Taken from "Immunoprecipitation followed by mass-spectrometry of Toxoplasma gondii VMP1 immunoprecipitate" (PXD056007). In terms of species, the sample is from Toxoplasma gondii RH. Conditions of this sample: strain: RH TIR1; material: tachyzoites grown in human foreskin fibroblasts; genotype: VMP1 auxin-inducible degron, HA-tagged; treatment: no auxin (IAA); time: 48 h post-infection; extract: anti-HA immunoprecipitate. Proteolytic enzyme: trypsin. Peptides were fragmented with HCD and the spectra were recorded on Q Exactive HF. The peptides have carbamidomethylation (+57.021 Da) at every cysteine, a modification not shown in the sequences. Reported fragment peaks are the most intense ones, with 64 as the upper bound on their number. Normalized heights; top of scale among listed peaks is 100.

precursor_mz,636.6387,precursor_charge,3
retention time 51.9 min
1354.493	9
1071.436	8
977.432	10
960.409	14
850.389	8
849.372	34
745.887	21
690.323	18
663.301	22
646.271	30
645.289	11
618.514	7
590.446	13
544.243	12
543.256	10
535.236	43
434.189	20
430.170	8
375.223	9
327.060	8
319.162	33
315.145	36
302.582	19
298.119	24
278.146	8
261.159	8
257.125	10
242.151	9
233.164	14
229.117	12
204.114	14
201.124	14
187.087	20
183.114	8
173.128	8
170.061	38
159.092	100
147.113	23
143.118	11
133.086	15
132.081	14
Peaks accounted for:
* 147.113 = y1
* 159.092 = imm. W
* 201.124 = a2
* 229.117 = b2
* 233.164 = int. FL-CO
* 242.151 = int. LQ
* 257.125 = int. QQ
* 261.159 = int. FL
* 315.145 = int. WQ
* 319.162 = y3
* 430.170 = int. DWQ
* 434.189 = y4
* 535.236 = y5
* 543.256 = b4
* 544.243 = y9-H2O++
* 645.289 = y6-H2O
* 646.271 = y6-NH3
* 663.301 = y6
* 690.323 = b5
* 849.372 = y7
* 960.409 = y8-NH3
* 977.432 = y8
First choice: LDWQFLQQWQTDGDK (99%)
Modifications: none; Formula: C87H122N22O27; Error: +4.9 ppm; Intensity explained: 65%; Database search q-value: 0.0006